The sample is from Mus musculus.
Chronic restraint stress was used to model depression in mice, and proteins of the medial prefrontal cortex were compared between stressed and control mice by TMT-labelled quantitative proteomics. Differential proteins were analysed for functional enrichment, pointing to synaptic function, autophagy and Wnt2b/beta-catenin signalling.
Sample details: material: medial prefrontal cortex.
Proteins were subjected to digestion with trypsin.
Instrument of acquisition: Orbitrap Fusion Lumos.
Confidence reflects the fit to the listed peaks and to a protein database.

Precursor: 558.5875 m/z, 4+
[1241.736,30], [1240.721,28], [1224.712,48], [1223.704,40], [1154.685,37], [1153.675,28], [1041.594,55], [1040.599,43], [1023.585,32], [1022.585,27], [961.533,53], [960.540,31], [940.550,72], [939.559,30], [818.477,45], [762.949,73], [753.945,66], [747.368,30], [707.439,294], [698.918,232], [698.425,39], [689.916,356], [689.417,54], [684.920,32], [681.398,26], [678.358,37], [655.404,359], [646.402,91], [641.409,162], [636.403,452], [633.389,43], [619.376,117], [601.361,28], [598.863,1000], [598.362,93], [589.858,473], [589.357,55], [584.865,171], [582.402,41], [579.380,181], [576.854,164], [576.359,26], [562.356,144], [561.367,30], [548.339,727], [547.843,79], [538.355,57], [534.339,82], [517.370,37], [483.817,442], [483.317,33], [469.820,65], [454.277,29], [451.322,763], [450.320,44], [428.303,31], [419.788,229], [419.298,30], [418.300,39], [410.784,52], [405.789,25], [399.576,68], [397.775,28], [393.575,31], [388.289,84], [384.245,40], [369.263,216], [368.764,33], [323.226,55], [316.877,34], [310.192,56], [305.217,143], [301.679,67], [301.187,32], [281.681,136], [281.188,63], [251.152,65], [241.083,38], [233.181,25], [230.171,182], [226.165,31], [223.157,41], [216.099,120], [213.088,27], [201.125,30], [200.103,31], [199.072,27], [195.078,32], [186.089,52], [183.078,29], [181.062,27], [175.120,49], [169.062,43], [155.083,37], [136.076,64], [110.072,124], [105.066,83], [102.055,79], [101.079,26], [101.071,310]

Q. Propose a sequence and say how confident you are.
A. {"(+304.21)-K(+304.21)TQETLSQAGQK(+304.21)": "secure, 99%"}

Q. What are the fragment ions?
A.
- 598.863: b5^2
- 451.322: y1
- 548.339: b4^2
- 589.858: b5-H2O^2
- 636.403: y3
- 483.817: b3^2
- 655.404: b6^2
- 689.916: b7-H2O^2
- 101.071: immonium Q
- 707.439: y4
- 698.918: b7^2
- 419.788: b2^2
- 369.263: b1^2
- 579.380: y2
- 562.356: y2-NH3
- 305.217: cleaved tag
- 281.681: y2-NH3^2
- 216.099: int(SQ)
- 619.376: y3-NH3
- 646.402: b6-H2O^2
- 102.055: immonium E
- 762.949: b8^2
- 753.945: b8-H2O^2
- 310.192: y3-NH3^2
- 186.089: int(GQ)
- 410.784: b2-H2O^2
- 818.477: y5-NH3
- 200.103: int(QA)
- 226.165: y1^2
- 201.125: int(LS)
- 561.367: y2-H2O

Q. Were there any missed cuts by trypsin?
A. Cleavage was missed after K1, for a total of 1.